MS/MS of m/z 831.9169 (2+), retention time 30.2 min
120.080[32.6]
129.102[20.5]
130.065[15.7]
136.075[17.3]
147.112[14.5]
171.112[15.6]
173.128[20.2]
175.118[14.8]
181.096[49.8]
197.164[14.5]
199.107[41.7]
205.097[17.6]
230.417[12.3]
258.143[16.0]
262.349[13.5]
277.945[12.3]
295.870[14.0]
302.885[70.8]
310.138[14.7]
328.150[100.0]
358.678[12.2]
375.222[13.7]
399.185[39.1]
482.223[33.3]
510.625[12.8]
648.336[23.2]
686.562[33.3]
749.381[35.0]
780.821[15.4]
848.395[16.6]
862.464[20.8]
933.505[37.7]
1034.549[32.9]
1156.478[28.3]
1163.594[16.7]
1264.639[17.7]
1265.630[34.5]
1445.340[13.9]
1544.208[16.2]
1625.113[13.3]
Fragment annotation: 147.11 (y1+ +K), 375.22 (y3+ +VE), 648.34 (y5+ +C(+57.02)L), 749.38 (y6+ +T), 862.46 (y7+ +L), 933.51 (y8+ +A), 1034.55 (y9+ +T), 1163.59 (y10+ +E), 1264.64 (y11+ +T), 199.11 (b2+ +(+42.01)-VG), 328.15 (b3+ +E), 399.19 (b4+ +A), 129.10 (y1-H2O+), 258.14 (y2-H2O+), 181.10 (b2-H2O+), 310.14 (b3-H2O+), 482.22 (b5-H2O+), 171.11 (a2+)
What it could be:
#1 (+42.01)-VGEATETALTC(+57.02)LVEK [85%]
Modified residues: acetylation on the N-terminus and carbamidomethylation on C11; Chemical formula: C70H119N17O27S; Calculated monoisotopic mass: 1661.8182 Da; Cleavages seen: 11 of 14; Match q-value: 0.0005; Precursor neutral mass: 1661.819 Da; Stretches of unproven order: V1-G2, C11-L12, V13-E14

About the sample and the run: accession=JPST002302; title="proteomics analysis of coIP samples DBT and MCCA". Sample organism: Mus musculus. Conditions of this sample: genotype: wild type; treatment: IgG control pull-down. Proteins were digested with trypsin. Instrument: Q Exactive; fragmentation: HCD.